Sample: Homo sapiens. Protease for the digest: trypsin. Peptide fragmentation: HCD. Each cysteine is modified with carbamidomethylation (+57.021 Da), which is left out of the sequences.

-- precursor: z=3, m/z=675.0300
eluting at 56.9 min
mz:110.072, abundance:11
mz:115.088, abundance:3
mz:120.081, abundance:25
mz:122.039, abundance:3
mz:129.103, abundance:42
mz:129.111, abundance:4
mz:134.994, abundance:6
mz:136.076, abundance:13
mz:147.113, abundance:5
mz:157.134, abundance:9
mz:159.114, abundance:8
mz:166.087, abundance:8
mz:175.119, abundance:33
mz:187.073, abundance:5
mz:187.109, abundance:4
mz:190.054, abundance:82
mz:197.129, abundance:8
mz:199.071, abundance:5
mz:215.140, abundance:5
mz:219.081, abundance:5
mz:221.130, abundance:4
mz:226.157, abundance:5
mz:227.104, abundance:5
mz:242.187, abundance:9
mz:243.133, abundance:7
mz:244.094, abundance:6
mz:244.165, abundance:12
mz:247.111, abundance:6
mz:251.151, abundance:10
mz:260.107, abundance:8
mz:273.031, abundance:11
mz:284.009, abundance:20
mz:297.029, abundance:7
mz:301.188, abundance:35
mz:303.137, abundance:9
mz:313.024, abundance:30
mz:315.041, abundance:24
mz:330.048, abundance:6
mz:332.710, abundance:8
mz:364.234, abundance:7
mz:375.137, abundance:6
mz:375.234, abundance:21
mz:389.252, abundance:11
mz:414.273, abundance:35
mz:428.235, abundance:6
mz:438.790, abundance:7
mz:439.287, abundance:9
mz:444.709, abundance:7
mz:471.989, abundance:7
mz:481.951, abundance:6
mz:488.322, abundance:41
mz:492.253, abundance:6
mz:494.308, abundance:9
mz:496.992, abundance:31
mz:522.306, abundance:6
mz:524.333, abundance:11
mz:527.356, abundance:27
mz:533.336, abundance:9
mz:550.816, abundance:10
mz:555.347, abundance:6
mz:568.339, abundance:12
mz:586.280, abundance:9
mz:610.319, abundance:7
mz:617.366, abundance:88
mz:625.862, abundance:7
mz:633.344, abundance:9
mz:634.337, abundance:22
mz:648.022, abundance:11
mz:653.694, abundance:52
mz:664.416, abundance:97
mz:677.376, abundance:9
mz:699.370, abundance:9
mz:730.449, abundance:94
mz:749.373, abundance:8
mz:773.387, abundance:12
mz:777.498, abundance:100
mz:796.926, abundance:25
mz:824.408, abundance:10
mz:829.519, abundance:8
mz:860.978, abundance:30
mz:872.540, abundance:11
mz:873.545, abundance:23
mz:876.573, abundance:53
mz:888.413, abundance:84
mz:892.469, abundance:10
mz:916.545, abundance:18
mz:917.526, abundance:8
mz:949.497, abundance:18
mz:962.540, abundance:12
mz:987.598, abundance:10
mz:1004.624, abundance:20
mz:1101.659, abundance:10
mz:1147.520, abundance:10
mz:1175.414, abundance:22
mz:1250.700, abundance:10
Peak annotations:
ion	m/z
y1	147.11
y2	244.17
y3	301.19
y4	414.27
y5	527.36
y6	664.42
y6(2+)	332.71
y7	777.50
y7(2+)	389.25
y8	876.57
y8(2+)	438.79
y9	1004.62
y10(2+)	568.34
y11	1250.70
y11(2+)	625.86
y14(2+)	796.93
y15(2+)	860.98
y16(2+)	917.53
b1	190.05
b2	303.14
b6	773.39
b7	888.41
b7(2+)	444.71
b9	1147.52
y1-H2O	129.10
y2-H2O	226.16
y9-NH3	987.60
y9-NH3(2+)	494.31
b5-CH4SO	610.32
precursor-CH4SO(3+)	653.69
internal-IK	242.19
internal-NE	244.09
internal-LH	251.15
internal-MQ	260.11
internal-LHL	364.23
imm H	110.07
Proposed sequence: [Acetyl]-M[Oxidation]IKNEVDMQVLHLLGPK
Conf.: 99%
PTMs: acetylation on the N-terminus and oxidation on M1 | Theoretical neutral mass: 2022.0642 Da | Mass error: +2.0 ppm | Intensity explained: 51% | Protein match: Glutamine--tRNA ligase (QARS1, P47897) | Location: 164-180 | Species: Homo sapiens | Observed mass: 2022.068 Da